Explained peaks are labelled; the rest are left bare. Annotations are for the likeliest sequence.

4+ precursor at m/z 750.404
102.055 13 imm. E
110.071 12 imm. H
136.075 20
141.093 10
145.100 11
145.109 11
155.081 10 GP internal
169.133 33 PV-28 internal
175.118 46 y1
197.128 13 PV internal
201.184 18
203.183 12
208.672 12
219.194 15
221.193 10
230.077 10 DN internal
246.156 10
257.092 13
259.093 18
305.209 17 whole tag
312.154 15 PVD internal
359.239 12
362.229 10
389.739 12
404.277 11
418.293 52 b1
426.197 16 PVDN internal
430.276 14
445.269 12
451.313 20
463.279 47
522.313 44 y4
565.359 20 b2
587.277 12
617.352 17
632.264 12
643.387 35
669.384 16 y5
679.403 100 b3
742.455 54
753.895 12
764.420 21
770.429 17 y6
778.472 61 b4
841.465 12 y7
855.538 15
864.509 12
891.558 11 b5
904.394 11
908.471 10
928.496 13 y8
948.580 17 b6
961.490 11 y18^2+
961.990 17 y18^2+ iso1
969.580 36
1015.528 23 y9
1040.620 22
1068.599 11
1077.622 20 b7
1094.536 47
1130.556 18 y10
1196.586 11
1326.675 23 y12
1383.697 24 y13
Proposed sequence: (+304.21)-IFNVLGEPVDNLGPVDSSATFPIHR [99%]
Formula: C129[13C]7H212N35[15N]O40 | Calculated monoisotopic mass: 2997.5867 Da | Backbone bonds with an ion: 17 of 24 | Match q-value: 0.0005 | Order not shown by the fragments: P8-L12, P14-V15, P22-H24

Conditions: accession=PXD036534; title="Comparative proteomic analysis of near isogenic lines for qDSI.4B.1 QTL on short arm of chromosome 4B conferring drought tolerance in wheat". Derived from Triticum aestivum. The sample: strain: near-isogenic line pair qDSI.4B.1-8; material: flag leaf; time: 7 days after anthesis; fraction: 8. Digestion: trypsin. MS instrument: Q Exactive HF.